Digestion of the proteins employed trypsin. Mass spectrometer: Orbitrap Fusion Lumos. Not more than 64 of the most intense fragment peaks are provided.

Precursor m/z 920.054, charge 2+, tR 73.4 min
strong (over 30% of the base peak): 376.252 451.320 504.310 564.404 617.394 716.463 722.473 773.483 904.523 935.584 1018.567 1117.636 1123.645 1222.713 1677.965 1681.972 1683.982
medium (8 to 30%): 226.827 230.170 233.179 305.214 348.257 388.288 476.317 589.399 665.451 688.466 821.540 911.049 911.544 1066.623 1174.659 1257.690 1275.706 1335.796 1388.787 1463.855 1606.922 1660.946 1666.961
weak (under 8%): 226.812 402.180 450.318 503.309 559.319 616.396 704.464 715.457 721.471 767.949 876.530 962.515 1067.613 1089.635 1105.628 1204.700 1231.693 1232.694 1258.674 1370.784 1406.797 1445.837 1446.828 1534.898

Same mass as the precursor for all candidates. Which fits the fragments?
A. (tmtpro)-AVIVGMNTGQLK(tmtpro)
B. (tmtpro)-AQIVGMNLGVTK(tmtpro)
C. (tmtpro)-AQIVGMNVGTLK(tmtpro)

C, peptide (tmtpro)-AQIVGMNVGTLK(tmtpro). Count of matched b and y ions: 6 for A, 16 for B and 22 for C.

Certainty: near certain, 99%
Assigned peaks:
tag ion: 305.214
a1: 348.257
b1: 376.252
int. VGMN: 402.180
y1: 451.320
a2: 476.317
b2: 504.310
y2: 564.404
a3: 589.399
b3: 617.394
y3: 665.451
a4: 688.466
y4-H2O: 704.464
b4: 716.463
y4: 722.473
b5: 773.483
y5: 821.540
a6: 876.530
b6: 904.523
precursor-H2O++: 911.049
precursor-NH3++: 911.544
y6: 935.584
b7: 1018.567
y7: 1066.623
a8: 1089.635
y8-H2O: 1105.628
b8: 1117.636
y8: 1123.645
b9: 1174.659
y9-H2O: 1204.700
y9: 1222.713
b10-H2O: 1257.690
b10-NH3: 1258.674
b10: 1275.706
y10: 1335.796
b11-H2O: 1370.784
b11: 1388.787
y11-H2O: 1445.837
y11-NH3: 1446.828
y11: 1463.855